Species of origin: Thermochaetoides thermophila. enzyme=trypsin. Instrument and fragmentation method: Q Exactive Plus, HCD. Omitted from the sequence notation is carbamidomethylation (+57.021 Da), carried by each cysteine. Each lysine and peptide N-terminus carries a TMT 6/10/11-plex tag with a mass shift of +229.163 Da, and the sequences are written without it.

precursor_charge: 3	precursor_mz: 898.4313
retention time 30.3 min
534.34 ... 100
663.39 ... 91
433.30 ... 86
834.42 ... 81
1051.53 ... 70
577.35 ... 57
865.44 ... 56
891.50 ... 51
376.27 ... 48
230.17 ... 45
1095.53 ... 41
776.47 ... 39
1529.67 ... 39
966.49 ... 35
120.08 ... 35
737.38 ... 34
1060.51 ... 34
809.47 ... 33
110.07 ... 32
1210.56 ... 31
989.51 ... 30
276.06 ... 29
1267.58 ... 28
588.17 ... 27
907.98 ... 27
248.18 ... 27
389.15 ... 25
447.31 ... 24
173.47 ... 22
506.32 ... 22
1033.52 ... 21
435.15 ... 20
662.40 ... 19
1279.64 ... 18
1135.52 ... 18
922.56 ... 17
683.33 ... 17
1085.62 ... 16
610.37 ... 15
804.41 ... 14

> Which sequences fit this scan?
YLACQTEDGFDICDLETGK
Match confidence: 99%
Could also be: -

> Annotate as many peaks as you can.
120.08 Imm-F, 230.17 cleaved tag, 276.06 CD internal, 376.27 y1, 389.15 DIC internal, 433.30 y2, 435.15 DGFD internal, 506.32 b2, 534.34 y3, 577.35 b3, 663.39 y4, 737.38 b4, 776.47 y5, 865.44 b5, 891.50 y6, 966.49 b6, 1033.52 y7-H2O, 1051.53 y7, 1095.53 b7, 1210.56 b8, 1267.58 b9, 1279.64 y9, 1529.67 b11

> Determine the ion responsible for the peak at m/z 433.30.
It is y2 at m/z 433.30: the last 2 residues (GK), charge 1+.

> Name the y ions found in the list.
y1, y2, y3, y4, y5, y6, y7 and y9.

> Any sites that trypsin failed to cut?
No missed sites.